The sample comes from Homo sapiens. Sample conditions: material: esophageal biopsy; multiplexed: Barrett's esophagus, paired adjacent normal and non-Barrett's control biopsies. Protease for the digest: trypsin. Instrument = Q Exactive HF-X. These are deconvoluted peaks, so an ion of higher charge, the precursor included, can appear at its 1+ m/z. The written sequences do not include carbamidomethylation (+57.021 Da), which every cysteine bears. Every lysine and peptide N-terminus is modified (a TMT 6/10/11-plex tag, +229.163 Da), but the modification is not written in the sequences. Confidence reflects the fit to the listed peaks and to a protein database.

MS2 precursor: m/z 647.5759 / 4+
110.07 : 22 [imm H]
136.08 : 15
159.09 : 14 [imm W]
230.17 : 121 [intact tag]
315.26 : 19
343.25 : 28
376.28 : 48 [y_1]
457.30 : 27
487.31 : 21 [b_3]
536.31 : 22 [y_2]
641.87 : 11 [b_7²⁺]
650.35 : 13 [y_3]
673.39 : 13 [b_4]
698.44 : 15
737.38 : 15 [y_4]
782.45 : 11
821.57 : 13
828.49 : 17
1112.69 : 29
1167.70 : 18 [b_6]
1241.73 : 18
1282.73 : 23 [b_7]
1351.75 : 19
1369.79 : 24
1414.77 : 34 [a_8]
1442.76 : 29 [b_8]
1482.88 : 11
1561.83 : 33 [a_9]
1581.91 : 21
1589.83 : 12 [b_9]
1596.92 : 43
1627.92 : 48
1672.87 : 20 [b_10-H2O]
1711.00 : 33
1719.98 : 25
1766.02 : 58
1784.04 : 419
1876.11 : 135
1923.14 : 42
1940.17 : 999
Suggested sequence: GTVWHKDCFTCSNCK
Confidence: 0.90
Elemental formula: C103[13C]12H178N27[15N]3O31S3 | Monoisotopic mass: 2586.2750 Da | Mass error: -0.2 ppm | Matched intensity: 19% | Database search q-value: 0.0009 | Source protein: Four and a half LIM domains protein 1 (FHL1, Q13642) | Protein positions: 119-133 | Measured neutral mass: 2586.274 Da | Order not shown by the fragments: G1-V3, H5-K6, T10-C11